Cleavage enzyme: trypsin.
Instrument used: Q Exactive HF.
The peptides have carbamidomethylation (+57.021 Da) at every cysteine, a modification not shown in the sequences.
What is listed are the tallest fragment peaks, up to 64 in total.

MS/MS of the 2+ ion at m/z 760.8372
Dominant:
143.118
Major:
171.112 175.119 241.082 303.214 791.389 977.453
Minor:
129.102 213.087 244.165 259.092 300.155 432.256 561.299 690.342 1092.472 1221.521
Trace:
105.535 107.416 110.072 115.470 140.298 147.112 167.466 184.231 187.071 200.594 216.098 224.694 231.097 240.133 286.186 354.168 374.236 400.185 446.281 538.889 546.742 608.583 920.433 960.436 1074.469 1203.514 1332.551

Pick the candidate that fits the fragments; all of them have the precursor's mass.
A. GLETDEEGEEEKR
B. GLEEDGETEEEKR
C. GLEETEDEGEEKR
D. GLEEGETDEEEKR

The peptide is GLEEDGETEEEKR (B). For the b and y ions, the match counts are 8 for A, 13 for B, 9 for C and 10 for D.

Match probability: 99%
Ions assigned:
143.118 → a2
977.453 → y8
791.389 → y6
171.112 → b2
175.119 → y1
303.214 → y2
241.082 → internal EE-H2O
1221.521 → y10
1092.472 → y9
213.087 → internal ET-H2O
259.092 → internal EE
432.256 → y3
561.299 → y4
690.342 → y5
300.155 → b3
231.097 → internal ET
920.433 → y7
1074.469 → y9-H2O
1332.551 → y11-H2O
187.071 → internal GE
286.186 → y2-NH3
1203.514 → y10-H2O
546.742 → y9++